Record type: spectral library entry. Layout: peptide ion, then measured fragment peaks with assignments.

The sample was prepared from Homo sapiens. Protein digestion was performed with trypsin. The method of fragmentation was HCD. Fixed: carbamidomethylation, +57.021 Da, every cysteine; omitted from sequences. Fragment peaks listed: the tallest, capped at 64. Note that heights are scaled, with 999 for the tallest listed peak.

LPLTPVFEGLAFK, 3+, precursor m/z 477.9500
(101.071; 23)
(102.055; 180) = imm. E
(103.992; 20)
(110.071; 46)
(120.081; 999) = imm. F
(129.102; 141) = y1-H2O
(130.086; 88) = y1-NH3
(132.931; 21)
(136.076; 33)
(147.113; 134) = y1
(169.134; 27) = internal-PV-CO
(171.112; 20) = internal-GL
(175.118; 21)
(183.149; 43) = a2
(185.128; 21) = internal-LA
(185.164; 33)
(197.128; 36) = internal-PV
(199.180; 150)
(211.143; 110) = b2
(227.175; 161)
(235.108; 25)
(242.149; 42) = internal-GLA
(246.126; 120)
(247.671; 34)
(249.122; 69) = internal-FE-CO
(263.138; 39)
(274.120; 37)
(276.172; 24) = y2-H2O
(277.118; 47) = internal-FE
(282.144; 43)
(284.124; 23)
(294.181; 225) = y2
(307.676; 26)
(308.171; 78)
(312.191; 116) = internal-PLT
(344.194; 33) = internal-PVF
(353.182; 29)
(355.073; 34)
(365.217; 159) = y3
(370.124; 24)
(373.188; 25)
(397.276; 23)
(407.267; 62) = b4-H2O
(425.275; 289) = b4
(431.235; 43)
(495.832; 82)
(508.312; 29) = internal-PLTPV
(522.328; 31) = b5
(535.322; 272) = y5
(593.403; 22) = a6
(601.345; 131)
(614.349; 141)
(615.259; 23)
(621.394; 155) = b6
(646.346; 84)
(664.367; 189) = y6
(665.361; 65)
(714.415; 65)
(727.440; 28)
(768.447; 21)
(811.433; 207) = y7
(914.536; 25)
(1027.893; 21)
(1398.797; 25)
Conf.: good

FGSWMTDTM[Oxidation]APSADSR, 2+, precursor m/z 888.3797
(120.082; 102) = imm. F
(159.093; 244) = imm. W
(175.088; 82)
(175.120; 76) = y1
(205.099; 106) = b2
(228.115; 33)
(246.126; 46)
(254.094; 165)
(262.153; 640) = y2
(274.120; 112) = b3-H2O
(292.130; 124) = b3
(313.133; 39) = internal-GSW-H2O
(316.114; 32)
(318.132; 32) = internal-WM
(330.147; 37)
(331.143; 45) = internal-GSW
(377.181; 103) = y3
(432.205; 78)
(448.219; 44) = y4
(450.218; 120) = a4
(458.184; 67)
(460.206; 87) = b4-H2O
(462.186; 19) = internal-GSWM
(476.199; 63)
(478.210; 43) = b4
(516.228; 35)
(533.258; 59)
(535.251; 43) = y5
(561.247; 42)
(591.243; 67) = b5-H2O
(607.240; 20)
(609.256; 21) = b5
(615.283; 46) = y6-NH3
(632.304; 999) = y6
(692.290; 35) = b6-H2O
(703.342; 525) = y7
(708.289; 36)
(733.818; 21)
(734.312; 47)
(742.814; 19) = y13++
(777.316; 30)
(786.382; 83) = y8-CH4SO
(834.385; 152)
(850.376; 140) = y8
(851.362; 31)
(856.392; 35)
(879.372; 65) = p-H2O++
(935.433; 219)
(951.426; 173) = y9
(1002.459; 102) = y10-CH4SO
(1050.458; 186)
(1066.454; 199) = y10
(1103.505; 240) = y11-CH4SO
(1126.446; 53) = b10-H2O
(1133.496; 52)
(1149.492; 54) = y11-H2O
(1151.510; 344)
(1152.499; 99)
(1167.501; 459) = y11
(1234.544; 205) = y12-CH4SO
(1280.526; 62) = y12-H2O
(1282.547; 118)
(1298.542; 292) = y12
(1300.516; 22)
Conf.: good